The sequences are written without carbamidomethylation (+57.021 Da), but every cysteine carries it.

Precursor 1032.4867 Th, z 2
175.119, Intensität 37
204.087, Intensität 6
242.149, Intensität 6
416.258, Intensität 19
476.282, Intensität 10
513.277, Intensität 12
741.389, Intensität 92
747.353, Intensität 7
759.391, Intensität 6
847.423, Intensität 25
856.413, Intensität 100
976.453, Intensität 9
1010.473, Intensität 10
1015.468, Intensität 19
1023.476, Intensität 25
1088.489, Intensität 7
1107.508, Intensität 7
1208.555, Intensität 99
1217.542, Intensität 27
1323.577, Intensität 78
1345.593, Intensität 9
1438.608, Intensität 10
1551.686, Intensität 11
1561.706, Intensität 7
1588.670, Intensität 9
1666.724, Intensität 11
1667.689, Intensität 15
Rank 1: IQRDLDDTMEQNETLSR, 0.99
PTMs: none
Molecular formula: C82H138N26O34S
Calculated mass: 2062.9589 Da
Precursor mass error: -0.0 ppm
Backbone bonds with an ion: 12 of 16
Species: Dreissena polymorpha
Measured neutral mass: 2062.959 Da
Stretches of unproven order: I1-Q2, N12-E13, T14-S16
Peak annotations: 175.119 [y1] | 476.282 [y4] | 847.423 [y7] | 976.453 [y8] | 1107.508 [y9] | 1208.555 [y10] | 1323.577 [y11] | 1438.608 [y12] | 1551.686 [y13] | 1666.724 [y14] | 242.149 [b2] | 513.277 [b4] | 741.389 [b6] | 856.413 [b7] | 1088.489 [b9] | 1217.542 [b10] | 1345.593 [b11] | 1588.670 [b13] | 1023.476 [parent-H2O++]

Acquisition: Sample species: Dreissena polymorpha. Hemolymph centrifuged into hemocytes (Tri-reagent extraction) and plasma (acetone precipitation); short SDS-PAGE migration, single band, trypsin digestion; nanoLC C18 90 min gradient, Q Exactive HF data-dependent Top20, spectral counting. Enzyme used for proteolysis: trypsin. MS used: Q Exactive HF.